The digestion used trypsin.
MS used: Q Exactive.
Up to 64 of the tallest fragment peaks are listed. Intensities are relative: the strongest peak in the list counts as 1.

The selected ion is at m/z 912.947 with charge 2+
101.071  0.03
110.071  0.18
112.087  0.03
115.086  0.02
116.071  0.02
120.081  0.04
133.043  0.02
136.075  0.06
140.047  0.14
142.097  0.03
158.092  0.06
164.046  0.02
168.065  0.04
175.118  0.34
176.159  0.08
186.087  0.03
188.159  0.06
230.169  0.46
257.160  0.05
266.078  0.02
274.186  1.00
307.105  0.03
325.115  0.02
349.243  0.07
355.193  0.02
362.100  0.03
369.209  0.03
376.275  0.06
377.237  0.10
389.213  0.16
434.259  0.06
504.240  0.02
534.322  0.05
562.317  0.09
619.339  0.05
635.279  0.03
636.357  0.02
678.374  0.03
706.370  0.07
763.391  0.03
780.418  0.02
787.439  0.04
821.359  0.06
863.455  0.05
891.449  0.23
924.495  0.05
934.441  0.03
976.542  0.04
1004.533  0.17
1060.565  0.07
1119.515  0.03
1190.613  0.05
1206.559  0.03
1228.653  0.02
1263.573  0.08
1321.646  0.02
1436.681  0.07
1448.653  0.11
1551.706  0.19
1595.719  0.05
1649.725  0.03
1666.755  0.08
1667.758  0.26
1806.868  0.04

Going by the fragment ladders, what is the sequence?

With m/z 912.947 and charge 2+, the precursor has a neutral mass of 1823.879 Da.

Here is the y series, read from the C-terminus and starting from water plus a proton (19.018):
y1 175.118: +156.100 = R
y2 274.186: +99.068 = V
y3 389.213: +115.027 = D
y4 504.240: +115.027 = D
y5 635.279: +131.039 = M
y6 821.359: +186.080 = W
y7 934.441: +113.082 = L/I
y9 1119.515: +185.074 = a gap that could be A + N, or G + Q
y10 1206.559: +87.044 = S
y11 1263.573: +57.014 = G
y13 1448.653: +185.080 = a gap that could be A + N, or G + Q
Gap between the last y ion and the whole peptide (MH+): 376.23 = F with the terminal +229.16

Series: b; read from: N-terminus; start: a proton (1.007):
b1 377.237: +376.230 = F with the terminal +229.16
b2 434.259: +57.022 = G
b3 562.317: +128.058 = Q
b4 619.339: +57.022 = G
b5 706.370: +87.031 = S
b6 763.391: +57.021 = G
b7 891.449: +128.058 = Q
b8 1004.533: +113.084 = L/I
b9 1190.613: +186.080 = W
b10 1321.646: +131.033 = M
b11 1436.681: +115.035 = D
b12 1551.706: +115.025 = D
Whole peptide (MH+, less water) minus the last b ion: 255.17 = a gap that could be R + V

The matching peptide is (tmt)-FGQGSGQIWMDDVR; 1823.883 Da is its calculated mass. The ladders do not distinguish L from I.

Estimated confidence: very high, 99%
What each peak is: 274.19: y2; 230.17: whole tag; 175.12: y1; 891.45: b7; 1551.71: b12; 1004.53: b8; 389.21: y3; 1448.65: y13; 377.24: b1; 562.32: b3; 1263.57: y11; 349.24: a1; 706.37: b5; 1436.68: b11; 821.36: y6; 434.26: b2; 158.09: y1-NH3; 257.16: y2-NH3; 1190.61: b9; 619.34: b4; 534.32: a3; 863.46: a7; 120.08: immonium F; 976.54: a8; 1119.52: y9; 763.39: b6; 112.09: immonium R-NH3; 101.07: immonium Q; 934.44: y7; 678.37: a5; 1206.56: y10; 362.10: int. MDD; 186.09: int. GQ; 635.28: y5; 504.24: y4; 1321.65: b10